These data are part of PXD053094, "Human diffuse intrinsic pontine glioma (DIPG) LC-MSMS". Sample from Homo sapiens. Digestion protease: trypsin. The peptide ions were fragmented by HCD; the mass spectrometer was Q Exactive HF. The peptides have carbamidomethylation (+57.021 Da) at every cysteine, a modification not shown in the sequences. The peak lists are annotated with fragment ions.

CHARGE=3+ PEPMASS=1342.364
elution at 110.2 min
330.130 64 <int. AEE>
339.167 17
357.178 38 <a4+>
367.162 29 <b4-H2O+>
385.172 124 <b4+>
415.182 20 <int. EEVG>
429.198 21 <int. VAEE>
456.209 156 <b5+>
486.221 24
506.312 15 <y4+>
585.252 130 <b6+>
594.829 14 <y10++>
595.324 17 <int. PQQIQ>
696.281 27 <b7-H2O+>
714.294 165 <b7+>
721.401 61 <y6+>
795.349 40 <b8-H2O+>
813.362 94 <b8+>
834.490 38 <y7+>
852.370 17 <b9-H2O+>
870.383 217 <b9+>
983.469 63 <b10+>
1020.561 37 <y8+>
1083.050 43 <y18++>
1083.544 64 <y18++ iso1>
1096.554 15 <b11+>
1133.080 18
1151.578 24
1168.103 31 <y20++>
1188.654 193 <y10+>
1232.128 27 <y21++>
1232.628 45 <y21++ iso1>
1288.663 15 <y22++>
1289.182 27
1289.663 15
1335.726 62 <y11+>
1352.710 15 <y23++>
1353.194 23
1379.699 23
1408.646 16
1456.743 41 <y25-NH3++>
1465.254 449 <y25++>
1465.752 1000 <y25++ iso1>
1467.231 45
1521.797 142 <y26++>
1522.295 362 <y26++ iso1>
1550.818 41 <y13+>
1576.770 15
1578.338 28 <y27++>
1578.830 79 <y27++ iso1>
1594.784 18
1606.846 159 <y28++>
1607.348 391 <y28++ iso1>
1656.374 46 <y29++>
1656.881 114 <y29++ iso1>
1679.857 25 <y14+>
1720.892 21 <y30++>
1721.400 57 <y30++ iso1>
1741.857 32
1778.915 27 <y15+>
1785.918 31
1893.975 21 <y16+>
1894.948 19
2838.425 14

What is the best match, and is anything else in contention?
#1 [-17.0265]-QSSVAEEVGLLPQQIQAVRDDVESQFPAWISQFLAR: high